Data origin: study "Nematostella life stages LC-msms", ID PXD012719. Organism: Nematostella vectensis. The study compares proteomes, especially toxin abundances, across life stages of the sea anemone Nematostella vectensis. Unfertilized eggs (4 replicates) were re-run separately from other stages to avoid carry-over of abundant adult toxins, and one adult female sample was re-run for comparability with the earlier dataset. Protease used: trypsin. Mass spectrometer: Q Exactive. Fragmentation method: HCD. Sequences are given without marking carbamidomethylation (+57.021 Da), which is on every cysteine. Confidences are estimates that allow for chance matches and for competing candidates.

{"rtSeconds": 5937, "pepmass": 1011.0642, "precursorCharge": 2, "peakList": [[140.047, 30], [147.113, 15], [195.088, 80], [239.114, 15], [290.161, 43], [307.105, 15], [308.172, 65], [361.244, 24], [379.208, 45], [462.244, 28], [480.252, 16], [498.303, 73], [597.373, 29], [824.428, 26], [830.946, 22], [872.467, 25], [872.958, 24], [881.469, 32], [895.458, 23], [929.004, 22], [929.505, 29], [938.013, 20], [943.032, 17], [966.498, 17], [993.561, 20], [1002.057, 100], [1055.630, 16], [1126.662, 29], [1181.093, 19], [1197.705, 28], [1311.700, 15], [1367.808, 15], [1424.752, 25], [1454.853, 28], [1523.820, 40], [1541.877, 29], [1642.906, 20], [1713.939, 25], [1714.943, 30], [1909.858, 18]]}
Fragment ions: 1002.057: precursor-H2O++ | 195.088: b2+ | 498.303: y4+ | 308.172: b3+ | 379.208: b4+ | 290.161: b3-H2O+ | 1523.820: b16+ | 881.469: b18++ | 1714.943: y17+ iso1 | 1541.877: y15+ | 597.373: y5+ | 929.505: b19-H2O++ iso1 | 1126.662: y10+ | 1197.705: y11+ | 462.244: b5-H2O+ | 1454.853: y14+ | 824.428: b9+ | 872.467: b18-H2O++ | 1713.939: y17+ | 1424.752: b15+ | 361.244: y3+ | 895.458: b10+ | 830.946: b17++ | 929.004: b19-H2O++ | 1642.906: y16+ | 938.013: b19++ | 966.498: b11+ | 1055.630: y9+ | 480.252: b5+ | 1367.808: y13+ | 147.113: y1+ | 239.114: internal HT
Plausible peptides:
1) HGIATSSGLAATMLLVHTLK | 99%
Modified residues: none
Chemical formula: C89H153N25O26S
Matched intensity: 87%
Cleavages seen: 14 of 19
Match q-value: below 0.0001
Protein: cystathionine gamma-lyase (NEMVEDRAFT_v1g184363, A7S143)
Location: 80-99
Measured neutral mass: 2020.114 Da
Order taken from the database: H1-G2, G8-L9, T12-L15